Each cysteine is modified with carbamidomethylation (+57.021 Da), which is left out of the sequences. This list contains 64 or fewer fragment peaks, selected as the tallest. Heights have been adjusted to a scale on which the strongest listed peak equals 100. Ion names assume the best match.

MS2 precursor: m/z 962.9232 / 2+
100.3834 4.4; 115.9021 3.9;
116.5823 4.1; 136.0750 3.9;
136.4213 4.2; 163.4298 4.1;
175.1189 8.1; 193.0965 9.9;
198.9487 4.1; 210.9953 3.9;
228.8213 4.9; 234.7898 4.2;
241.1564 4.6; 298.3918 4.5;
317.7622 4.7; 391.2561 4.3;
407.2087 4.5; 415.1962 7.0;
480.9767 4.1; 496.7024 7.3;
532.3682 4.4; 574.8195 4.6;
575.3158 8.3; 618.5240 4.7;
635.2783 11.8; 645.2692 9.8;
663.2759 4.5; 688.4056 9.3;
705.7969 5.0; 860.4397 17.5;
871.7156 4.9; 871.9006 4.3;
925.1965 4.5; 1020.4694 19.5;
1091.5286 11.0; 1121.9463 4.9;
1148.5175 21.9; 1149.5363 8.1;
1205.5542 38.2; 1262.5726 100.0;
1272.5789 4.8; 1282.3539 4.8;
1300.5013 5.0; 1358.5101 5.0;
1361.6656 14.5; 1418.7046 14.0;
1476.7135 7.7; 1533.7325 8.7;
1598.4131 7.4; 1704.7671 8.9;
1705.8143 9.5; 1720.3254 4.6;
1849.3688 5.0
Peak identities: 175.12 -> y1; 575.32 -> y5; 688.41 -> y6; 860.44 -> y8; 1020.47 -> y9; 1091.53 -> y10; 1148.52 -> y11; 1205.55 -> y12; 1262.57 -> y13; 1361.67 -> y14; 1704.77 -> y19; 663.28 -> b8; 645.27 -> b8-H2O; 193.10 -> a2; 635.28 -> a8; 136.08 -> imm. Y
Peptide candidates: {"GYGN[Deamidated]GGGVGGGACGDLASEIR": "almost certain, 99%"}
Modified residues: deamidation on N4
Formula: C77H121N25O31S
Calculated monoisotopic mass: 1923.8381 Da
Explained intensity: 60%
Bond coverage: 11 of 20
Protein: V-set and immunoglobulin domain-containing protein 8 (VSIG8, P0DPA2)
Residues: 304-324
Organism: Homo sapiens
Measured neutral mass: 1923.832 Da
Residues the ladder does not order: G1-Y2, G3-G7, G14-D15, A17-I20

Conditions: Sample: Homo sapiens. Acquired with HCD fragmentation.